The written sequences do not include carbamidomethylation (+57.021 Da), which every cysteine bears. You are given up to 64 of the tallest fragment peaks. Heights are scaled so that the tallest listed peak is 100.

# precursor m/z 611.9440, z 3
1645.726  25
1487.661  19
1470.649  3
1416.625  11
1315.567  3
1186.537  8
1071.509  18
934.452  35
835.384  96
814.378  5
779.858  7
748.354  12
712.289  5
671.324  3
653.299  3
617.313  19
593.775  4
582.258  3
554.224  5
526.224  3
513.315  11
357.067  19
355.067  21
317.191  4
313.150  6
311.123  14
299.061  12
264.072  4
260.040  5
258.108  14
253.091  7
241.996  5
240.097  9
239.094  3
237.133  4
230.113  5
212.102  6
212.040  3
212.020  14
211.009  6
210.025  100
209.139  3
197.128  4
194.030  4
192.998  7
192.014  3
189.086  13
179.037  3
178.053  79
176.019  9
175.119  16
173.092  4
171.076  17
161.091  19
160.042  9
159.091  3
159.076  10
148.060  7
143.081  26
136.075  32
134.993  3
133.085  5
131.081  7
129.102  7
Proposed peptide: STSAATEDHVSMGGWAAR
Probability: 99%
Mods: none | Elemental formula: C75H116N24O28S | Calculated mass: 1832.8112 Da | Precursor error: -0.5 ppm | Bonds covered: 13 of 17 | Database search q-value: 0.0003 | Protein's organism: Homo sapiens | Termini: one end was not made by the enzyme
Fragment matches:
y8: 835.384
y9: 934.452
internal-AA: 143.081
y16: 1645.726
y6: 617.313
y14: 1487.661
a2: 161.091
y10: 1071.509
b2-H2O: 171.076
y1: 175.119
b3-H2O: 258.108
b2: 189.086
y7: 748.354
y13: 1416.625
internal-SA: 159.076
y11: 1186.537
internal-DH: 253.091
internal-SA-CO: 131.081
y15++: 779.858
internal-SAA-H2O: 212.102
internal-SAA: 230.113
internal-AT: 173.092
y3: 317.191
internal-HV: 237.133
y11++: 593.775
imm(W): 159.091
internal-HV-CO: 209.139
y14-NH3: 1470.649
y12: 1315.567

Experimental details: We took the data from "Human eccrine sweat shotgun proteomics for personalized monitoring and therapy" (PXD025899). The sample analysed here came from Homo sapiens. Experimental condition: material: eccrine sweat; clinical group: healthy. The digestion used trypsin. Instrument for these spectra: Q Exactive Plus. Processing: isotope clusters collapsed and converted to charge 1; other peaks left as measured.